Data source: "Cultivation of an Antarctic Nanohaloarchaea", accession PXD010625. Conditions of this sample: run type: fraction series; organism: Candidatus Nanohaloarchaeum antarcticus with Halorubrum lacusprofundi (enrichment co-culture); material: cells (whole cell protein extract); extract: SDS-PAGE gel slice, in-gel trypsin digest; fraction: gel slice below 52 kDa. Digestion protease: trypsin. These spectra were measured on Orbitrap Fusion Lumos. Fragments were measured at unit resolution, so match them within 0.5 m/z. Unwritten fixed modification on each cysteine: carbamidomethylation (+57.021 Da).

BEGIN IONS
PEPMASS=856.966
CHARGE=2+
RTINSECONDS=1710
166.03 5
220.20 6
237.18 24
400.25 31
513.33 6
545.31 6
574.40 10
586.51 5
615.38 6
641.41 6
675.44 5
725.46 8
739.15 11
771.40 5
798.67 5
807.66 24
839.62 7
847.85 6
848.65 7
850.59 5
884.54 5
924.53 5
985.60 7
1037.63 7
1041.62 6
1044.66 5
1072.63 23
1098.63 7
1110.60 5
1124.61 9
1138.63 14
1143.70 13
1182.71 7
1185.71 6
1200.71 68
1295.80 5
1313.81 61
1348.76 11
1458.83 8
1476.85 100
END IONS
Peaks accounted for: 615.38 is y5+; 771.40 is y6+ +R; 884.54 is y7+ +L; 985.60 is y8+ +T; 1072.63 is y9+ +S; 1143.70 is y10+ +A; 1200.71 is y11+ +G; 1313.81 is y12+ +L; 1476.85 is y13+ +Y; 739.15 is y13++; 807.66 is y14++ +H; 237.18 is b2+ +VH; 400.25 is b3+ +Y; 513.33 is b4+ +L; 641.41 is b6+ +GA; 1098.63 is b10+; 1182.71 is y11-H2O+; 1295.80 is y12-H2O+; 1458.83 is y13-H2O+; 798.67 is y14-H2O++; 220.20 is b2-NH3+; 924.53 is b9-H2O+
Peptide call: VHYLGASTLRPNAWK
Match confidence: very high
Other contenders: nothing close
Mods: none; Explained intensity: 78%; Backbone bonds with an ion: 10 of 14; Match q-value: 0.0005